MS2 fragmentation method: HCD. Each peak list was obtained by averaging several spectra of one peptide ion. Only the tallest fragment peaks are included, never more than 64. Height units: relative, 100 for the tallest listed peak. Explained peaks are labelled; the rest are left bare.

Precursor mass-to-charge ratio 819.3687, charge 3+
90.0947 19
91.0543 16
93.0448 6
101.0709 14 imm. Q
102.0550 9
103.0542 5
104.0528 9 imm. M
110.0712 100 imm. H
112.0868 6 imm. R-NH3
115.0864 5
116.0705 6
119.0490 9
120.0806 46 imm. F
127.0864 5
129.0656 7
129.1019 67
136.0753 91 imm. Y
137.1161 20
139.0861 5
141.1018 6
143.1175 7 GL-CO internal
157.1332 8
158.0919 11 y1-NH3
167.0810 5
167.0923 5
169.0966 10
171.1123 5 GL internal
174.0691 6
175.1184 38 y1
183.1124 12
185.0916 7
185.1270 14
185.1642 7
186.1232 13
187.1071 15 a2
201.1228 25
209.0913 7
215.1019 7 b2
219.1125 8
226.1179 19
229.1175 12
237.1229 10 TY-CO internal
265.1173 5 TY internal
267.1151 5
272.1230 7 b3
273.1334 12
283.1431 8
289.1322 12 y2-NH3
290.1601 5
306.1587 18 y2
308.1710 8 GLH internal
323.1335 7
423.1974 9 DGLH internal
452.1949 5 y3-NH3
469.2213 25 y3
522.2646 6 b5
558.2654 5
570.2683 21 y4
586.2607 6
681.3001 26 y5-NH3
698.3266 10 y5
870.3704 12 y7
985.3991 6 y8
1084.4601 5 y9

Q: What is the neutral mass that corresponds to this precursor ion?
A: Multiplying (m/z − 1.00728) by 3 gives a neutral mass of 2455.084 Da.

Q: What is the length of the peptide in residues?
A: 21 residues.

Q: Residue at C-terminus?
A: R (arginine).

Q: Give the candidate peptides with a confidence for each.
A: VDGLHYFSDDK(+8)SVDGDQTYMR [confident, 99%]

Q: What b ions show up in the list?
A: b2, b3 and b5.

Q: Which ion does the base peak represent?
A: Ion imm. H is the peak at m/z 110.0712: the immonium ion of histidine.

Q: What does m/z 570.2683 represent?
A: The signal at m/z 570.2683 corresponds to y4, namely the last 4 residues (TYMR), charge 1+.

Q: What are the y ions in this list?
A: y1, y2, y3, y4, y5, y7, y8 and y9.